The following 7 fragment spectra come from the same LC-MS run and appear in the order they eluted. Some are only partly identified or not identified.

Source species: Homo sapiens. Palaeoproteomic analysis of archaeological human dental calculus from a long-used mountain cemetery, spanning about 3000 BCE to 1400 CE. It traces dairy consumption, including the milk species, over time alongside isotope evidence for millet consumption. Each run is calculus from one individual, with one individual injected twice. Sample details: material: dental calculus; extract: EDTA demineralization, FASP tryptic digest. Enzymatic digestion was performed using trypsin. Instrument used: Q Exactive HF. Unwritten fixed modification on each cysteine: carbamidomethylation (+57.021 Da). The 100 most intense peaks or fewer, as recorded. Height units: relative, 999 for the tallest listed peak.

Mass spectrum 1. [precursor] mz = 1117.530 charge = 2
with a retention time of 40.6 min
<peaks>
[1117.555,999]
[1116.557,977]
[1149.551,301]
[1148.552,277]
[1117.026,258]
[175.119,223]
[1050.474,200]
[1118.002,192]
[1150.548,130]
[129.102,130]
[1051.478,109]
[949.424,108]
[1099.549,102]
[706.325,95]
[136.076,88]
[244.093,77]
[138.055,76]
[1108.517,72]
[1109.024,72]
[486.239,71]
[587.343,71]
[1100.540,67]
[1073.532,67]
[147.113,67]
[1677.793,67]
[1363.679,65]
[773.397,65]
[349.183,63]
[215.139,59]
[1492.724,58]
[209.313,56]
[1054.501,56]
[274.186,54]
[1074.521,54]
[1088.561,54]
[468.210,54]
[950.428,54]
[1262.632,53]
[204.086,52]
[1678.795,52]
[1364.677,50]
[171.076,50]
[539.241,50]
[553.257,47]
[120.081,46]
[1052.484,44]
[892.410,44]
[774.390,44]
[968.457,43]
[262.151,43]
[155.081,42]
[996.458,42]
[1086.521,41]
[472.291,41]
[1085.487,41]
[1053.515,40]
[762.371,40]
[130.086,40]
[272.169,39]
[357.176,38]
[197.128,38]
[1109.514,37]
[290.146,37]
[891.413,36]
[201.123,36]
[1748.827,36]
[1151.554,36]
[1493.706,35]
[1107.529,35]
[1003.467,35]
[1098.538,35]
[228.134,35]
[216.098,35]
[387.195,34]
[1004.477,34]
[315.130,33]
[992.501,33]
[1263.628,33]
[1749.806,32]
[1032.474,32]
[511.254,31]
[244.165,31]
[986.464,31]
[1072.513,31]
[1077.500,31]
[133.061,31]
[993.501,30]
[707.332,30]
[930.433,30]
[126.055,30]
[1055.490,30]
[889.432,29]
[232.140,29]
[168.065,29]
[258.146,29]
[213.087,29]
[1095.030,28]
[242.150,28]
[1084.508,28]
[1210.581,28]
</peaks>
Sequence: ELNQ(deam)AGQETLVTGWGYHSSR
Confidence: 90%
Competing matches: ELN(deam)QAGQETLVTGWGYHSSR [10%]
Same sequence; the site is what is uncertain.
Molecular formula: C96H144N28O34
Explained intensity: 32%
Order taken from the database: E1-L2, Q4-A5, G6-Q7, G15-Y16
Peak identities (top candidate): 1149.551 = y10 | 175.119 = y1 | 1050.474 = y9 | 1150.548 = y10 13C | 1051.478 = y9 13C | 949.424 = y8 | 706.325 = y6 | 136.076 = imm Y | 1108.517 = p-H2O^2+ | 1109.024 = p-H2O^2+ 13C | 486.239 = y4 | 1677.793 = y15 | 1363.679 = y12 | 349.183 = y3 | 215.139 = a2 | 1492.724 = y13 | 468.210 = b4-H2O | 950.428 = y8 13C | 1262.632 = y11 | 1678.795 = y15 13C | 1364.677 = y12 13C | 539.241 = b5-H2O | 1052.484 = y9 13C2 | 892.410 = y7 | 262.151 = y2 | 996.458 = y18^2+ | 357.176 = b3 | 1748.827 = b16 | 1151.554 = y10 13C2 | 315.130 = internal-NQ(deam)A | 1263.628 = y11 13C | 1032.474 = y9-H2O | 707.332 = y6 13C | 930.433 = y17-H2O^2+ | 258.146 = internal-VTG

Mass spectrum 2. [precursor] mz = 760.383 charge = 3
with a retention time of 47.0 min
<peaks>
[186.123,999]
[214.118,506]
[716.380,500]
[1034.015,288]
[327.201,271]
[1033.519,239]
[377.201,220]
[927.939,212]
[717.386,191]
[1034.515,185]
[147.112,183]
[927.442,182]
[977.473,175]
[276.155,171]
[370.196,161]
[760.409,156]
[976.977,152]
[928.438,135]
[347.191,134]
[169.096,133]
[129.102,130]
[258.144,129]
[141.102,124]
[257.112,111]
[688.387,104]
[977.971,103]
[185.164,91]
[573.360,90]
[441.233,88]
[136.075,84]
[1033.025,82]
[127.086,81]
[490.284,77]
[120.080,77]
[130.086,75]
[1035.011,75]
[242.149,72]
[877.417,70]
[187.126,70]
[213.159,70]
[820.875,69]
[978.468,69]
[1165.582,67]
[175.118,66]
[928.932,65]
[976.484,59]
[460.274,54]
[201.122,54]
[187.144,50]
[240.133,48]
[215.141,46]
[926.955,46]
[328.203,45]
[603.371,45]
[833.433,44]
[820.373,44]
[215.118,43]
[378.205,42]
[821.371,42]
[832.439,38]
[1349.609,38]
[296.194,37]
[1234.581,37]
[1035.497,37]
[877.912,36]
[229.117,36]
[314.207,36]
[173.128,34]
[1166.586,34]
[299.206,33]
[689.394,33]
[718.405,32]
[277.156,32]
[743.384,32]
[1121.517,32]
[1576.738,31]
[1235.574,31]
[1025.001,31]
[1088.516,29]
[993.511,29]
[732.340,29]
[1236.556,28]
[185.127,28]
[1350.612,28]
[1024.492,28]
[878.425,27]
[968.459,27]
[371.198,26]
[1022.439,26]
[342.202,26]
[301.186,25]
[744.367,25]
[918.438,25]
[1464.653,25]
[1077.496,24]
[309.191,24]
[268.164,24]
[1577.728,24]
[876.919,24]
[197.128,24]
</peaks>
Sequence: NVLVTLYERDEDNN(deam)LLTEK
Confidence: 85%
Competing matches: NVLVTLYERDEDN(deam)NLLTEK [15%]
Same sequence; the site is what is uncertain.
Molecular formula: C98H159N25O37
Explained intensity: 62%
Order taken from the database: N1-V2, Y7-D12
Peak identities (top candidate): 186.123 = a2 | 214.118 = b2 | 1034.015 = y17^2+ 13C | 327.201 = b3 | 1033.519 = y17^2+ | 377.201 = y3 | 927.939 = y15^2+ 13C | 1034.515 = y17^2+ 13C2 | 147.112 = y1 | 927.442 = y15^2+ | 977.473 = y16^2+ 13C | 276.155 = y2 | 976.977 = y16^2+ | 928.438 = y15^2+ 13C2 | 129.102 = y1-H2O | 258.144 = y2-H2O | 977.971 = y16^2+ 13C2 | 185.164 = internal-VL-CO | 136.075 = imm Y | 490.284 = y4 | 130.086 = y1-NH3 | 1035.011 = y17^2+ 13C3 | 187.126 = a2 13C | 213.159 = internal-VL | 820.875 = y13^2+ 13C | 978.468 = y16^2+ 13C3 | 928.932 = y15^2+ 13C3 | 201.122 = internal-VT | 328.203 = b3 13C | 603.371 = y5 | 820.373 = y13^2+ | 215.118 = b2 13C | 378.205 = y3 13C | 821.371 = y13^2+ 13C2 | 832.439 = y7 | 296.194 = internal-LVT-H2O | 229.117 = internal-N(deam)L | 314.207 = internal-LVT | 173.128 = internal-VT-CO | 299.206 = a3 | 718.405 = y6 | 277.156 = internal-LY | 968.459 = y16-NH3^2+ | 342.202 = internal-N(deam)LL | 918.438 = y15-H2O^2+ | 309.191 = b3-H2O | 876.919 = y14^2+

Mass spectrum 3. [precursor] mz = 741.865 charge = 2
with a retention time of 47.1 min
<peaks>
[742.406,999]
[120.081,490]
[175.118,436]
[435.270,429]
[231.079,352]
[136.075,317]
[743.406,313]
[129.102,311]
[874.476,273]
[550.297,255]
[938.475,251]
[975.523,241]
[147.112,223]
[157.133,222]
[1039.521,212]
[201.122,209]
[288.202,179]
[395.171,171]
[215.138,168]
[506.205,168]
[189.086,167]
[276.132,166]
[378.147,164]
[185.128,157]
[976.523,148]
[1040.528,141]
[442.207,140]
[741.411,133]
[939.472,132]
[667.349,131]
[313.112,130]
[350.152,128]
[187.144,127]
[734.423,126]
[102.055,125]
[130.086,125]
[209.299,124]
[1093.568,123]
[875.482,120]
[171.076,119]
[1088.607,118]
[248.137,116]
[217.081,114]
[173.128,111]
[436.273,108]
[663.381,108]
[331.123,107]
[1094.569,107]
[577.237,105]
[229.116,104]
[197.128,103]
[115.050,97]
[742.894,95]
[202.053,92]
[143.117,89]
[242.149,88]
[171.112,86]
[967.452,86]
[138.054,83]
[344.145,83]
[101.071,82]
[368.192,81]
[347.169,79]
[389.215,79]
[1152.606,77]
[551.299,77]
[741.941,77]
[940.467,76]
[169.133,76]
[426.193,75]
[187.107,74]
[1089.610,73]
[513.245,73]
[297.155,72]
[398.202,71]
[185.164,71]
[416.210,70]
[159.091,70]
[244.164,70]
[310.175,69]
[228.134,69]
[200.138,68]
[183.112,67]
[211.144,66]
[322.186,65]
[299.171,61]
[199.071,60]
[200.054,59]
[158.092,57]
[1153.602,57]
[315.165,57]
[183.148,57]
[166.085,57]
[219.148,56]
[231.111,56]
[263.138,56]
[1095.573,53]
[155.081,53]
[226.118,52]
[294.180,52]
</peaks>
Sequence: GGN(deam)TLTGM(ox)ALN(deam)FIR
Confidence: 98%
Molecular formula: C63H103N17O22S
Explained intensity: 34%
Order taken from the database: N3-T4, G7-M8
Peak identities: 120.081 = imm F | 175.118 = y1 | 435.270 = y3 | 874.476 = y8-CH4SO | 550.297 = y4 | 938.475 = y8 | 975.523 = y9-CH4SO | 1039.521 = y9 | 288.202 = y2 | 976.523 = y9-CH4SO 13C | 1040.528 = y9 13C | 939.472 = y8 13C | 313.112 = b4-H2O | 734.423 = y6 | 875.482 = y8-CH4SO 13C | 1088.607 = y10-CH4SO | 436.273 = y3 13C | 663.381 = y5 | 331.123 = b4 | 115.050 = b2 | 1152.606 = y10 | 551.299 = y4 13C | 940.467 = y8 13C2 | 426.193 = b5-H2O | 1089.610 = y10-CH4SO 13C | 158.092 = y1-NH3 | 1153.602 = y10 13C

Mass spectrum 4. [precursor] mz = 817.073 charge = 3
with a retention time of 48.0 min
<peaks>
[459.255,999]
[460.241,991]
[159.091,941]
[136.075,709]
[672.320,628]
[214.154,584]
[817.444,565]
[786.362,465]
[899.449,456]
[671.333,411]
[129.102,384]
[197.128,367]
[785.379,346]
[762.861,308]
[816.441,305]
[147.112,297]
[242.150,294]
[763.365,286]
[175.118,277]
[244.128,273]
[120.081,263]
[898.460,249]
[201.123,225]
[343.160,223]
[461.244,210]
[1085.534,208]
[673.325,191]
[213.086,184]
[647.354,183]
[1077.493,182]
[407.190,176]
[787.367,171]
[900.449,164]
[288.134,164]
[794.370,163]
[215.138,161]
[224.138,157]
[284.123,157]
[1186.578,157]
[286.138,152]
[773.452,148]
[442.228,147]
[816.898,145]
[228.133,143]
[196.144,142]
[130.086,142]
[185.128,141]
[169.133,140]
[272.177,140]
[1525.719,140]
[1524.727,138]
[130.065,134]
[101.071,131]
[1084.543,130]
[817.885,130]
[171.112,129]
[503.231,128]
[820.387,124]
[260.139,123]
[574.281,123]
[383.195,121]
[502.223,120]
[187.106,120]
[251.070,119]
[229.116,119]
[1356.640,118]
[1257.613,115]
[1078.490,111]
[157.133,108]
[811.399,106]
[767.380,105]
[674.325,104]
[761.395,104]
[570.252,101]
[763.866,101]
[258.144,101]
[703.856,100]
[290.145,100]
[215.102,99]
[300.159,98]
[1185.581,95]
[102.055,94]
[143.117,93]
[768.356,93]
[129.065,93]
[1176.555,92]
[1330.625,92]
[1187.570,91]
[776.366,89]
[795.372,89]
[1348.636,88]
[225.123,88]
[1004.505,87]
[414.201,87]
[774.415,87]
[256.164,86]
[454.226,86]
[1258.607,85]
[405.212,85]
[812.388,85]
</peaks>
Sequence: QLYN(deam)KYPDAVATWLNPDPSQK
Confidence: 80%
Peak identities: 459.255 = y4 | 159.091 = imm W | 136.075 = imm Y | 214.154 = a2 | 671.333 = y6 | 129.102 = y1-H2O | 785.379 = y7 | 762.861 = y14-NH3^2+ | 147.112 = y1 | 242.150 = b2 | 763.365 = y14-NH3^2+ 13C | 244.128 = internal-N(deam)K | 898.460 = y8 | 213.086 = internal-PD | 1077.493 = b9-NH3 | 407.190 = internal-YN(deam)K | 288.134 = internal-TW | 794.370 = b6-NH3 | 224.138 = b2-H2O | 284.123 = internal-PDA | 286.138 = internal-DAV | 442.228 = y4-NH3 | 228.133 = internal-LN | 130.086 = y1-NH3 | 1525.719 = y14-NH3 13C | 1524.727 = y14-NH3 | 101.071 = a1 | 1084.543 = y9 | 171.112 = internal-AV | 503.231 = b8-H2O^2+ | 260.139 = internal-TW-CO | 574.281 = y5 | 502.223 = b4-H2O | 1078.490 = b9-NH3 13C | 811.399 = b6 | 570.252 = internal-YN(deam)KY | 763.866 = y14-NH3^2+ 13C2 | 258.144 = y2-NH3 | 1185.581 = y10 | 143.117 = internal-AV-CO | 768.356 = y7-NH3 | 1176.555 = b10-NH3 | 795.372 = b6-NH3 13C | 1348.636 = b12-NH3 | 225.123 = b2-NH3 | 454.226 = internal-PDAVA | 405.212 = b3

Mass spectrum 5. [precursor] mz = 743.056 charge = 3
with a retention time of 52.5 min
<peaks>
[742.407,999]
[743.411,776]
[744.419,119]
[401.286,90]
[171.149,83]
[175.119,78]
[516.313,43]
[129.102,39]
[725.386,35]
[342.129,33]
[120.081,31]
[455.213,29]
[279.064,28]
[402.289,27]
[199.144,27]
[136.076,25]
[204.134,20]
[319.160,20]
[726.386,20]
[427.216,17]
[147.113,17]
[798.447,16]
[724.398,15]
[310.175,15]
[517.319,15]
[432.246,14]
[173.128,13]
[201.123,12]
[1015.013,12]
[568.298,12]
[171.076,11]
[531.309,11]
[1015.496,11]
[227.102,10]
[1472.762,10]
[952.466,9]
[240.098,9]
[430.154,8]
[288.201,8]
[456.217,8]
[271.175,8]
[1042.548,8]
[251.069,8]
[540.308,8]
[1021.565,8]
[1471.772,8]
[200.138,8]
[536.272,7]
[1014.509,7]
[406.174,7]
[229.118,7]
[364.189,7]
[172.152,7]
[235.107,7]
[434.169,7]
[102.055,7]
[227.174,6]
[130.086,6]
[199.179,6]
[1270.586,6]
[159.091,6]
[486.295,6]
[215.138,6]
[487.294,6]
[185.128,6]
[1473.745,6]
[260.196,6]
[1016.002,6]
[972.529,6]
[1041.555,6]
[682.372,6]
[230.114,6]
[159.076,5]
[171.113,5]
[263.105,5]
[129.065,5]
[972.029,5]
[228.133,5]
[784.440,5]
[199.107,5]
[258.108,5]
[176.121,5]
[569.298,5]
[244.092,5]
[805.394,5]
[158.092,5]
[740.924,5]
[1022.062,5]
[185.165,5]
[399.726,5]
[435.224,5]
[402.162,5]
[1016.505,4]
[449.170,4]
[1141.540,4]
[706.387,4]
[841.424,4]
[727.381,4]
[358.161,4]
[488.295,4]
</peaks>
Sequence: VVGGEDAKPGQFPWQVVLN(deam)GK selected as M+1
Confidence: 65%
Competing matches: VVGGEDAKPGQFPWQ(deam)VVLN(deam)GK [15%]; VVGGEDAKPGQ(deam)FPWQVVLN(deam)GK [5%]
Peak identities (top candidate): 171.149 = a2 | 129.102 = y1-H2O | 120.081 = imm F | 199.144 = b2 | 204.134 = y2 | 319.160 = y3 | 427.216 = b9^2+ | 147.113 = y1 | 432.246 = y4 | 1015.013 = y19^2+ 13C | 531.309 = y5 | 1014.509 = y19^2+ | 172.152 = a2 13C | 102.055 = imm E | 130.086 = y1-NH3 | 159.091 = imm W | 1041.555 = y9 | 244.092 = internal-GGE

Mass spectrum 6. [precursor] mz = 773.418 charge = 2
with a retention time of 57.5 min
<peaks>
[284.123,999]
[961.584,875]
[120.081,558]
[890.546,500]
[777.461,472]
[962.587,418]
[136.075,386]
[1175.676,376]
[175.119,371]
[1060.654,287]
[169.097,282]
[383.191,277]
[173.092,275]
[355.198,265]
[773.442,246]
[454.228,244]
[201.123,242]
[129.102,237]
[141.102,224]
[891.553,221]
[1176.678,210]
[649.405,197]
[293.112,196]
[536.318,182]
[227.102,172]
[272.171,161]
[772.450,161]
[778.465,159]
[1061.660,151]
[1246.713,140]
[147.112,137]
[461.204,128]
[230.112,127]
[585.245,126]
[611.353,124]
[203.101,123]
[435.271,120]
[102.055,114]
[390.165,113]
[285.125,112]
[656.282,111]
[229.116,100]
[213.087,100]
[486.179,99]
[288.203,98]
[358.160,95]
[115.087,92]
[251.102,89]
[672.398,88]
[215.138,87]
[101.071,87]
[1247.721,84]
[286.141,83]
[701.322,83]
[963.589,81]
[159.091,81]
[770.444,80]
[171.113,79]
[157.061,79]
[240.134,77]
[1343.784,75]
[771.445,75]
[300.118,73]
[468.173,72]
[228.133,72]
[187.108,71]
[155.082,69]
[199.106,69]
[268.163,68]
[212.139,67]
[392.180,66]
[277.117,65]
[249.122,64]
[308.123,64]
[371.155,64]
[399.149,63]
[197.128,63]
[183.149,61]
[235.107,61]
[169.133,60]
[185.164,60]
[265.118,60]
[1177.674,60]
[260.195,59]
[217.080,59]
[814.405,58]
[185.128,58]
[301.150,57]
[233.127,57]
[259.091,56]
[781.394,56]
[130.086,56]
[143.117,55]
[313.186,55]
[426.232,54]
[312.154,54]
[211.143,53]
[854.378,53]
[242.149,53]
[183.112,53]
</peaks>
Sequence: SDPADVAIQLTFLR
Confidence: 99%
Molecular formula: C69H112N18O22
Explained intensity: 54%
Order taken from the database: S1-D2
Peak identities: 284.123 = internal-DPA | 961.584 = y8 | 120.081 = imm F | 890.546 = y7 | 777.461 = y6 | 962.587 = y8 13C | 1175.676 = y10 | 175.119 = y1 | 1060.654 = y9 | 383.191 = internal-PADV | 454.228 = internal-PADVA | 891.553 = y7 13C | 1176.678 = y10 13C | 649.405 = y5 | 536.318 = y4 | 778.465 = y6 13C | 1061.660 = y9 13C | 1246.713 = y11 | 585.245 = b6 | 435.271 = y3 | 285.125 = internal-DPA 13C | 656.282 = b7 | 486.179 = b5 | 288.203 = y2 | 101.071 = imm Q | 1247.721 = y11 13C | 286.141 = internal-ADV | 963.589 = y8 13C2 | 1343.784 = y12 | 300.118 = b3 | 468.173 = b5-H2O | 371.155 = b4 | 399.149 = internal-DPAD | 1177.674 = y10 13C2 | 313.186 = internal-AIQ

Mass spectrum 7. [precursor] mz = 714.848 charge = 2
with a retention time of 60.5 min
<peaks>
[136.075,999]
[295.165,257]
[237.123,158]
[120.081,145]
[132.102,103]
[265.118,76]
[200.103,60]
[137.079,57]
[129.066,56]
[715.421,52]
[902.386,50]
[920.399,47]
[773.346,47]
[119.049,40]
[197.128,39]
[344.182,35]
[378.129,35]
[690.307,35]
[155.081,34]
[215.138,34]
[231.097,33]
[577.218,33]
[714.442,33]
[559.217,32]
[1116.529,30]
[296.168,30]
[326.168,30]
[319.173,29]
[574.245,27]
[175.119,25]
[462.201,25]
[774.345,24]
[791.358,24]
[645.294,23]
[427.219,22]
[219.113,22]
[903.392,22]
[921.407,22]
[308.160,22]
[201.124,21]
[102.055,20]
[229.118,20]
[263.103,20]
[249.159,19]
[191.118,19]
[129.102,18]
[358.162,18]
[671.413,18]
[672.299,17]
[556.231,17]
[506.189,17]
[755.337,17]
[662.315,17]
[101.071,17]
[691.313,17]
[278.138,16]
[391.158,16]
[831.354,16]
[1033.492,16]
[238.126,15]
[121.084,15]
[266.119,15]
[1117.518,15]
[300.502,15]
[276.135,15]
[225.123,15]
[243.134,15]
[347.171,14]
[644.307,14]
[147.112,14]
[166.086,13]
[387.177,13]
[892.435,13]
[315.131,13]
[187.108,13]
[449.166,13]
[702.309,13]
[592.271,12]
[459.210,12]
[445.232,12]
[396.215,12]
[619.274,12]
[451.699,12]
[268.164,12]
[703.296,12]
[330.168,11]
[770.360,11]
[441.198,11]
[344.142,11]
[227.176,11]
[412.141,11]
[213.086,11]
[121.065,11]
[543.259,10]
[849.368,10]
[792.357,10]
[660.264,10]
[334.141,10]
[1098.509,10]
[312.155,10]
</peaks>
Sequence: AGAFDDLTELTYL
Confidence: 99%
Molecular formula: C65H97N13O23
Explained intensity: 80%
Order taken from the database: A1-G2
Peak identities: 136.075 = imm Y | 295.165 = y2 | 237.123 = internal-TY-CO | 120.081 = imm F | 132.102 = y1 | 265.118 = internal-TY | 200.103 = b3 | 137.079 = imm Y 13C | 129.066 = b2 | 902.386 = b9-H2O | 920.399 = b9 | 773.346 = b8-H2O | 197.128 = internal-LT-H2O | 344.182 = internal-LTE | 378.129 = internal-FDD | 690.307 = b7 | 215.138 = internal-LT | 231.097 = internal-TE | 577.218 = b6 | 559.217 = b6-H2O | 1116.529 = b11-H2O | 296.168 = y2 13C | 326.168 = internal-LTE-H2O | 462.201 = b5 | 774.345 = b8-H2O 13C | 791.358 = b8 | 219.113 = internal-AF | 903.392 = b9-H2O 13C | 921.407 = b9 13C | 201.124 = internal-DL-CO | 102.055 = imm E | 229.118 = internal-DL | 263.103 = internal-FD | 191.118 = internal-AF-CO | 672.299 = b7-H2O | 662.315 = a7 | 101.071 = a2 | 691.313 = b7 13C | 391.158 = internal-GAFD | 1033.492 = b10 | 238.126 = internal-TY-CO 13C | 121.084 = imm F 13C | 266.119 = internal-TY 13C | 276.135 = internal-GAF | 225.123 = internal-EL-H2O | 243.134 = internal-EL | 347.171 = b4 | 449.166 = internal-AFDD | 459.210 = internal-DLTE | 445.232 = internal-TELT | 396.215 = y3 | 330.168 = internal-DLT | 344.142 = internal-DDL | 213.086 = internal-TE-H2O | 792.357 = b8 13C | 334.141 = internal-AFD | 312.155 = internal-DLT-H2O